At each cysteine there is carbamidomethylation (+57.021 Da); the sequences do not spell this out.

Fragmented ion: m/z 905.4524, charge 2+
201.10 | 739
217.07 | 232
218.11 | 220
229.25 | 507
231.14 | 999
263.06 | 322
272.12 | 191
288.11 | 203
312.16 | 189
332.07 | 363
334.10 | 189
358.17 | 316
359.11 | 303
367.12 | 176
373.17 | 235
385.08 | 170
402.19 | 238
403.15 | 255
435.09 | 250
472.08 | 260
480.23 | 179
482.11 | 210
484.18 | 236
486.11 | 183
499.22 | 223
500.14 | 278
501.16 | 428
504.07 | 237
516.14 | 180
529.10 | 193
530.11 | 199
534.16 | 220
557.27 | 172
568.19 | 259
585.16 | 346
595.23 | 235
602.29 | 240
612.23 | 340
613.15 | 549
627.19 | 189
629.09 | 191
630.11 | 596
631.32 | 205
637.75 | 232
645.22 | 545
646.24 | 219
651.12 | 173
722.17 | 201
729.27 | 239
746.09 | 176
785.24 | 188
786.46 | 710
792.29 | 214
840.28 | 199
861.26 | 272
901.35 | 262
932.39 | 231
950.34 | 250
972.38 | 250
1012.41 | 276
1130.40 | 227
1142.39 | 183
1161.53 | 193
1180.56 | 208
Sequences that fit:
1. DIENGTPITAFDFSALV | firm
Mods: none; Formula: C82H124N18O28; Calculated mass: 1808.8832 Da; Explained intensity: 35%; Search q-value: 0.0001; Protein match: Amicoumacin kinase (amiN, O34640); Location: 320-336; Species: Bacillus subtilis; Order taken from the database: D1-I2, P7-I8, T9-A10, D12-A15, L16-V17
Ions assigned: 231.14 [y2+]; 201.10 [a2+]; 630.11 [b6+]; 613.15 [b6-NH3+]; 229.25 [b2+]; 501.16 [a5+]; 612.23 [b6-H2O+]; 358.17 [b3+]; 1012.41 [b10+]; 472.08 [b4+]; 602.29 [a6+]; 1180.56 [y11+]; 840.28 [b8+]; 529.10 [b5+]; 1142.39 [b11-NH3+]; 651.12 [y6+]

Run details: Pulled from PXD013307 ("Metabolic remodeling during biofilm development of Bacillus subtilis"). Species sampled: Bacillus subtilis subsp. subtilis NCIB 3610 = ATCC 6051 = DSM 10. The sample: strain: NCIB 3610; material: pellicle biofilm cells; time: 32 h. Digestion protease: trypsin. Fragmentation = HCD. Low-resolution MS/MS; allow 0.5 m/z on fragment masses.